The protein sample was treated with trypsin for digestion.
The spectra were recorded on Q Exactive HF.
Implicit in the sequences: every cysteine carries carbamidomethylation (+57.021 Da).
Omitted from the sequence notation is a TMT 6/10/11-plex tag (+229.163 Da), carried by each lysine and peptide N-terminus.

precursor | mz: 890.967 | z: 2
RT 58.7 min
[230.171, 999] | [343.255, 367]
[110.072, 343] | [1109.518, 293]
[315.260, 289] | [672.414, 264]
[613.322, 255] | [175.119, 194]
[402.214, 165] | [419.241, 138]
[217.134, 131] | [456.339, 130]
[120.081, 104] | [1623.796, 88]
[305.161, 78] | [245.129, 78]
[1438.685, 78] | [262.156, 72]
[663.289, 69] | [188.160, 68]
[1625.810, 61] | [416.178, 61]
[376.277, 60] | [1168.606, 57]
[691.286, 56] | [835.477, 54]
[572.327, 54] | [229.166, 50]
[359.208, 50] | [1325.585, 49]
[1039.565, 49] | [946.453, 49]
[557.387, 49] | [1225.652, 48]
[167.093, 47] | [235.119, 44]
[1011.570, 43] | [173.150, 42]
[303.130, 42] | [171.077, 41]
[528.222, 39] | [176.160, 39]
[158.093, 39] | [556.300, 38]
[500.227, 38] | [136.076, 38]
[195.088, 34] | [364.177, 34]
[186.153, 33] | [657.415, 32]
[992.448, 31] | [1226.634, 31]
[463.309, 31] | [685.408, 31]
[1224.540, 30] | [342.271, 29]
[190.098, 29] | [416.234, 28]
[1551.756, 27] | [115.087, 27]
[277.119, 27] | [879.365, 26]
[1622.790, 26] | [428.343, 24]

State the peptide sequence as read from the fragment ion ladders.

The uncharged mass of the precursor at m/z 890.967 (2+) is 1779.919 Da.

y-ion ladder, read starting at the C-terminus, from H2O plus a proton (19.018):
y1 175.119: +156.101 = R
y3 419.241: +244.122 = tentatively F + P, or L/I + M, order unknown
y4 556.300: +137.059 = H
y5 613.322: +57.022 = G
y? 946.453: +333.131 = tentatively F + W, or M(+15.99) + W, order unknown
y? 1109.518: +163.065 = Y
y? 1224.540: +115.022 = D
y? 1325.585: +101.045 = T
y? 1438.685: +113.100 = L/I
Last y ion to MH+: 342.24 = L/I with the terminal +229.16

Here is the b series, read from the N-terminus and starting from a proton (1.007):
b1 343.255: +342.248 = L/I with the terminal +229.16
b2 456.339: +113.084 = L/I
b3 557.387: +101.048 = T
b4 672.414: +115.027 = D
b5 835.477: +163.063 = Y
b7 1039.565: +204.088 = tentatively F + G, order unknown
b8 1168.606: +129.041 = E

The steps fix LLTDY{204.088}EGH{244.122}R, where a mass stands for residues that they leave open. L = Leu or Ile.

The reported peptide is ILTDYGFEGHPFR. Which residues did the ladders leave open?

GF accounts for the 204.088 gap (calc. 204.090).
PF accounts for the 244.122 gap (calc. 244.121).
Whole peptide: calculated 1779.915 Da, measured 1779.919.

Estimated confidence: 0.99
Fragment assignments: 110.072 immonium H, 120.081 immonium F, 136.076 immonium Y, 158.093 y1-NH3, 167.093 int GH-CO, 175.119 y1, 195.088 int GH, 217.134 int PF-CO, 230.171 whole tag, 235.119 int HP, 245.129 int PF, 277.119 int FE, 305.161 y2-NH3, 315.260 a1, 343.255 b1, 402.214 y3-NH3, 419.241 y3, 428.343 a2, 456.339 b2, 556.300 y4, 557.387 b3, 613.322 y5, 672.414 b4, 835.477 b5, 946.453 y8, 1011.570 a7, 1039.565 b7, 1109.518 y9, 1168.606 b8, 1224.540 y10, 1325.585 y11, 1438.685 y12